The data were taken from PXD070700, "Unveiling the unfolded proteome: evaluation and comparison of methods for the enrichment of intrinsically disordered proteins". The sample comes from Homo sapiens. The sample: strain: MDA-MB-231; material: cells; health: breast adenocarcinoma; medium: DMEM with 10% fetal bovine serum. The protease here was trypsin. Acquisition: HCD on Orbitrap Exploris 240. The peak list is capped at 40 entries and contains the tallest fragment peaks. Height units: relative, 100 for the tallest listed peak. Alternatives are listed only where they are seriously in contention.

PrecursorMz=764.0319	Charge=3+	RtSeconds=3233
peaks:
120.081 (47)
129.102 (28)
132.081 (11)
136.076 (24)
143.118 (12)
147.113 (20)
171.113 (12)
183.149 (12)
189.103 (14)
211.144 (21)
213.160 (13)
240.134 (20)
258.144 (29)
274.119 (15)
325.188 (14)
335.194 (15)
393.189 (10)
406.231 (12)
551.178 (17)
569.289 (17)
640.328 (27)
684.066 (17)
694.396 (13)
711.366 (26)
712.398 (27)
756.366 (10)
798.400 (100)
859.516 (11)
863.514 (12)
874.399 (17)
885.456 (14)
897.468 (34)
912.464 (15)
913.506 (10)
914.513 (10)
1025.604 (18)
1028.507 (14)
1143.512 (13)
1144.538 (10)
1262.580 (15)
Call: VASMPLISSTC[Carbamidomethyl]DMVSAAYASTK
Estimated confidence: 99%
Elemental formula: C96H160N24O34S3 | Bonds covered: 12 of 21 | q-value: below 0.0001 | Organism: Homo sapiens | Observed mass: 2289.074 Da
Interpreted peaks: 798.400 y8 | 897.468 y9 | 258.144 b3 | 129.102 y1-H2O | 640.328 y6 | 712.398 b7 | 711.366 y7 | 136.076 immonium Y | 211.144 int(PL) | 147.113 y1 | 240.134 b3-H2O | 569.289 y5 | 1262.580 b12 | 335.194 y3 | 1028.507 y10 | 694.396 b7-H2O | 406.231 y4 | 171.113 b2 | 143.118 a2 | 183.149 int(PL-CO)